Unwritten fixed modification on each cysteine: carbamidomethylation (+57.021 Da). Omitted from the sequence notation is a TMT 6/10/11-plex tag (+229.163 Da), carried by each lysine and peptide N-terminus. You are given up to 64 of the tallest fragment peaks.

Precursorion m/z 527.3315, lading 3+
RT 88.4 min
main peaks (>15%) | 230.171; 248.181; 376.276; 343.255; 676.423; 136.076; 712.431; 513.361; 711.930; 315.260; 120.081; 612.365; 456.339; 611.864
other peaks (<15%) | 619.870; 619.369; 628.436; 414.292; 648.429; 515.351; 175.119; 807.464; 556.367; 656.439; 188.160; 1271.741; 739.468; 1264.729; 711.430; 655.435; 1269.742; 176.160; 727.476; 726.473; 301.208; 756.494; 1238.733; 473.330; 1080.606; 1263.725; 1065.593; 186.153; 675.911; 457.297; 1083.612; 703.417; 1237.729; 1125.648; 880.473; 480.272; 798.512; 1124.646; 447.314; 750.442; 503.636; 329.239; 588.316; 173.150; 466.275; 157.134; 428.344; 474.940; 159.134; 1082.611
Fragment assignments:
  136.08 immonium Y
  230.17 cleaved tag
  315.26 a1
  343.26 b1
  376.28 y1
  428.34 a2
  456.34 b2
  513.36 b3
  515.35 y2-NH3
  619.37 y8^2+
  619.87 y8^2+ M+1
  628.44 y3-NH3
  648.43 a4
  676.42 b4
  756.49 y4-NH3
  807.46 b5
  1124.65 y7
  1125.65 y7 M+1
  1237.73 y8
  1238.73 y8 M+1
Assignment: ILGYMQLRK (0.99)
Mods: only the fixed ones
Formula: C67[13C]8H128N16[15N]2O16S
Error: +2.6 ppm
Share of listed intensity explained: 51%
Cleavages seen: 6 of 8
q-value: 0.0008
Neutral mass: 1578.973 Da

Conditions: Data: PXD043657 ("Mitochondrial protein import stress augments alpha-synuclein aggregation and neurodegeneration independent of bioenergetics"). In terms of species, the sample is from Mus musculus. Recorded for this sample: material: spinal cord, Triton X-100 insoluble fraction; extract: 0.5% Triton X-100 insoluble fraction. Proteins were subjected to digestion with trypsin. Note that the instrument was Orbitrap Fusion Lumos.